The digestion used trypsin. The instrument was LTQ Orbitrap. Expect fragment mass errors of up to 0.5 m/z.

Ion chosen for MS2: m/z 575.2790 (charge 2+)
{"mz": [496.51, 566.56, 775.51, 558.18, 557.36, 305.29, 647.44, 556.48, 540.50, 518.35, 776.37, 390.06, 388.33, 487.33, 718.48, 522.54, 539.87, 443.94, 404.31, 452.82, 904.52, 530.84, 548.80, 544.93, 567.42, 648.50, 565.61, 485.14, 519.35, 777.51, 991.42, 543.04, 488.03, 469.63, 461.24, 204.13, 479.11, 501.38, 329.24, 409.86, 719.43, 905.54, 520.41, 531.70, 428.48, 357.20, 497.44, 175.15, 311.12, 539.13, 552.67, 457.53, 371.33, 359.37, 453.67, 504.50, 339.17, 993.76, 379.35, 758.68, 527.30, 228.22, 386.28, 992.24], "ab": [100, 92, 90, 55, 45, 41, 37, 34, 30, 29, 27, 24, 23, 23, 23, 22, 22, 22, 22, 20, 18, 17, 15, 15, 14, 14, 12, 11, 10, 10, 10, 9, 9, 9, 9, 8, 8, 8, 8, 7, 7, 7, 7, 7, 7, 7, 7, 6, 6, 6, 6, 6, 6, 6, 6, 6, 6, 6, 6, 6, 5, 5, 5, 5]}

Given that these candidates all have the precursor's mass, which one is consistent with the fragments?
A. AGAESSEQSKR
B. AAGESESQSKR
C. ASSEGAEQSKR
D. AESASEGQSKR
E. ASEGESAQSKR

Answer: C

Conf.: 99%
Fragment assignments:
175.15 → y1
518.35 → y4
647.44 → y5
718.48 → y6
775.51 → y7
388.33 → y7++
904.52 → y8
452.82 → y8++
991.42 → y9
496.51 → y9++
539.87 → y10++
501.38 → y4-NH3
443.94 → y8-H2O++
487.33 → y9-H2O++
530.84 → y10-H2O++
228.22 → b3-H2O
357.20 → b4-H2O
566.56 → p-H2O++
519.35 → y4 isotope
648.50 → y5 isotope
719.43 → y6 isotope
776.37 → y7 isotope
905.54 → y8 isotope
992.24 → y9 isotope